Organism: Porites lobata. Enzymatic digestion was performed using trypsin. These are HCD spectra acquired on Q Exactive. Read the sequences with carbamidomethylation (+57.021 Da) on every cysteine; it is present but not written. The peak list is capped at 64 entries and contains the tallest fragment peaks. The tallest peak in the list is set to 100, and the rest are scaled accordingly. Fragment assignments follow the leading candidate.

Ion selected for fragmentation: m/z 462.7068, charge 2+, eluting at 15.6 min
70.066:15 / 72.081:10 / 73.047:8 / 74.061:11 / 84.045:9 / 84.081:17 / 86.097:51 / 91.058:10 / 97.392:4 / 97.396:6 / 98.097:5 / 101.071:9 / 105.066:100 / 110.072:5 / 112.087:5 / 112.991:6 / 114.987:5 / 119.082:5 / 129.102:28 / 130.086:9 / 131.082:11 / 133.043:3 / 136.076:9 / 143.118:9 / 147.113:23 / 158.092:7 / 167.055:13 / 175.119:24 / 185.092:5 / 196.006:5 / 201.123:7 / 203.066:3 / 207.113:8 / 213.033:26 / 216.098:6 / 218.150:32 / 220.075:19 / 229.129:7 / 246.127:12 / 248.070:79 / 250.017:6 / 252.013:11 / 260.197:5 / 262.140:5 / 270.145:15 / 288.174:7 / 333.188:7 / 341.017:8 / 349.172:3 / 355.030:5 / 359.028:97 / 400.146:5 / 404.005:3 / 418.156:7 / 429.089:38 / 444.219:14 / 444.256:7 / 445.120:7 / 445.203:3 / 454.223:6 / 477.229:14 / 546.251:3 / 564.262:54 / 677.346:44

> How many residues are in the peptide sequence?
Length: 9 residues.

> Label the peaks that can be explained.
{"immonium K-NH3": 84.081, "immonium L/I": 86.097, "y1-H2O": 129.102, "y1-NH3": 130.086, "immonium C(cam)": 133.043, "y1": 147.113, "y2-NH3": 201.123, "y2": 218.150, "a2": 220.075, "b2": 248.070, "y5": 477.229, "y6-H2O": 546.251, "y6": 564.262, "y7": 677.346}

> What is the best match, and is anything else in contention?
SCISGSDAK 0.98